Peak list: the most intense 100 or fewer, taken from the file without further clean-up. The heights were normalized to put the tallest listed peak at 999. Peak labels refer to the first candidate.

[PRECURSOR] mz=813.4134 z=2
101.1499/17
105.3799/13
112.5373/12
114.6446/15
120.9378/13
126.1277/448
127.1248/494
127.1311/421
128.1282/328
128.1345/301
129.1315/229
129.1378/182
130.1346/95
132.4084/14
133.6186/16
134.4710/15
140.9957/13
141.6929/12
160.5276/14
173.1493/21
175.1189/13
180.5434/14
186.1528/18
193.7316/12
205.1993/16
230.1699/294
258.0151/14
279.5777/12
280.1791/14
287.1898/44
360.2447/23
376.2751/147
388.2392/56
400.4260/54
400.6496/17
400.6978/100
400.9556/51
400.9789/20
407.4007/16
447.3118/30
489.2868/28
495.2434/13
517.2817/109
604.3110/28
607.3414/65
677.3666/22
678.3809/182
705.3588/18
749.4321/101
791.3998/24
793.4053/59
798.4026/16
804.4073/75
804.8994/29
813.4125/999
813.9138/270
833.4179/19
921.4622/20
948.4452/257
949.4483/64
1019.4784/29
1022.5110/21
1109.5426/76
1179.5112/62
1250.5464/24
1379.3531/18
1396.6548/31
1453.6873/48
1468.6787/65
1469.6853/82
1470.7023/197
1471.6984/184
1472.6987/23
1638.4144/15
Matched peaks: tag reporter at 126.1277 | tag reporter at 127.1248 | tag reporter at 127.1311 | tag reporter at 128.1282 | tag reporter at 128.1345 | tag reporter at 129.1315 | tag reporter at 129.1378 | tag reporter at 130.1346 | whole tag at 230.1699 | b1 at 287.1898 | a2 at 360.2447 | y1 at 376.2751 | b2 at 388.2392 | y2 at 447.3118 | a3 at 489.2868 | b3 at 517.2817 | b4 at 604.3110 | y3 at 607.3414 | a5 at 677.3666 | y4 at 678.3809 | b5 at 705.3588 | y5 at 793.4053 | precursor-H2O++ at 804.4073 | precursor++ at 813.4125 | precursor++ 13C at 813.9138 | b6 at 833.4179 | y6 at 921.4622 | b7 at 948.4452 | b7 13C at 949.4483 | b8 at 1019.4784 | y7 at 1022.5110 | y8 at 1109.5426 | b9 at 1179.5112 | b10 at 1250.5464
Peptide matches:
1. [+229.1629]-GTESTQDAC[+57.0215]AK[+229.1629]: almost certain
Formula: C60[13C]8H114N16[15N]2O25S
Theoretical neutral mass: 1624.8132 Da
Error: -0.6 ppm
Share of listed intensity explained: 80%
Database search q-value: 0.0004
Order not fixed by the main ion series: none

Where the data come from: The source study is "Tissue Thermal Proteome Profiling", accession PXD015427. Sample origin: Rattus norvegicus. Digested with trypsin. Instrument: Q Exactive; fragmentation: HCD.